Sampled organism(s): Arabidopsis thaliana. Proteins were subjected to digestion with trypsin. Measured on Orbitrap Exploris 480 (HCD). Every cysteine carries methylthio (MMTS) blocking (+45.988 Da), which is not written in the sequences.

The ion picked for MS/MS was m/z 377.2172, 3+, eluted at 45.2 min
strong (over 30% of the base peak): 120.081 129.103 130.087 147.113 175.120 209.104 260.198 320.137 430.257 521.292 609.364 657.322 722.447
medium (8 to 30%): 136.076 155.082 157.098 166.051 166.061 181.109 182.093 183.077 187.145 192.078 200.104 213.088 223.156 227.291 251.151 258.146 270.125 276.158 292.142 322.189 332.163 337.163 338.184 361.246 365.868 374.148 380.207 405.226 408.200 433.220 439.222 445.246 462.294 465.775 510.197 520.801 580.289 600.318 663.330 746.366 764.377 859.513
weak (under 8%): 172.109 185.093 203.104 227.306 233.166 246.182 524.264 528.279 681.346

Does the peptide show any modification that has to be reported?
Nope.

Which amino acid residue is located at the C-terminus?
Residue: lysine (K).

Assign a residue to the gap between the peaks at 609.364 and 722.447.
Observed 113.083, residue mass 113.084, matched to leucine or isoleucine (L/I).

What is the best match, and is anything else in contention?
{"AQAHLFTTIK": "99%"}

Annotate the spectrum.
147.113 (y1), 260.198 (y2), 361.246 (y3), 462.294 (y4), 609.364 (y5), 722.447 (y6), 859.513 (y7), 430.257 (y7++), 465.775 (y8++), 200.104 (b2), 408.200 (b4), 129.103 (y1-H2O), 130.087 (y1-NH3), 520.801 (y9-H2O++), 182.093 (b2-H2O), 183.077 (b2-NH3), 172.109 (a2), 380.207 (a4), 181.109 (internal AH-CO), 185.093 (internal TT-H2O), 203.104 (internal TT), 209.104 (internal AH), 223.156 (internal HL-CO), 251.151 (internal HL), 322.189 (internal AHL), 337.163 (internal QAH), 120.081 (imm(F))